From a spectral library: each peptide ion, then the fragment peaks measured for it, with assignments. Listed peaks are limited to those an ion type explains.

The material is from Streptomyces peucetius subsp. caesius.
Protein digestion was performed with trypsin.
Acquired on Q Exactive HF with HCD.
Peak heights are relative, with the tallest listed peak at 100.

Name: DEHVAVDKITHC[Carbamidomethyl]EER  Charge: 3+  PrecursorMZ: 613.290
143.118	12 <internal VA-28>
158.092	7 <y1-17>
171.113	12 <internal VA>
175.119	71 <y1>
209.141	31 <internal HV-28>
217.082	10 <a2>
221.104	5 <internal TH-18>
237.135	25 <internal HV>
239.114	9 <internal TH>
244.129	18 <internal DK>
249.098	13 <internal EH-18>
267.110	13 <internal EH>
286.148	5 <y2-18>
298.096	4 <internal HC[Carbamidomethyl]>
304.162	37 <y2>
364.124	27 <b3-18>
365.651	16 <y5^2>
382.136	100 <b3>
416.174	15 <y6^2>
433.208	6 <y3>
453.208	13 <a4>
472.717	6 <y7^2>
481.205	18 <b4>
531.933	24 <y13^3>
536.763	25 <y8^2>
552.239	19 <b5>
593.235	45 <y4>
679.332	44 <y11^2>
728.858	24 <y12^2>
730.290	40 <y5>
766.336	7 <b7>
831.341	85 <y6>
944.430	34 <y7>
1072.526	6 <y8>
1187.547	12 <y9>
Confidence: 99%

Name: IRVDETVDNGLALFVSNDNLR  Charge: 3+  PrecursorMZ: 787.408
171.113	14 <internal GL>
175.119	43 <y1>
201.124	12 <internal TV>
230.078	9 <internal DN>
288.204	10 <y2>
402.247	34 <y3>
484.289	14 <b4>
517.275	9 <y4>
550.274	45 <b10^2>
613.336	11 <b5>
631.319	30 <y5>
714.376	11 <b6>
718.348	100 <y6>
813.446	13 <b7>
817.417	90 <y7>
928.476	19 <b8>
964.485	87 <y8>
1077.573	46 <y9>
1099.538	74 <b10>
1148.605	40 <y10>
1212.622	18 <b11>
1283.660	44 <b12>
Confidence: 90%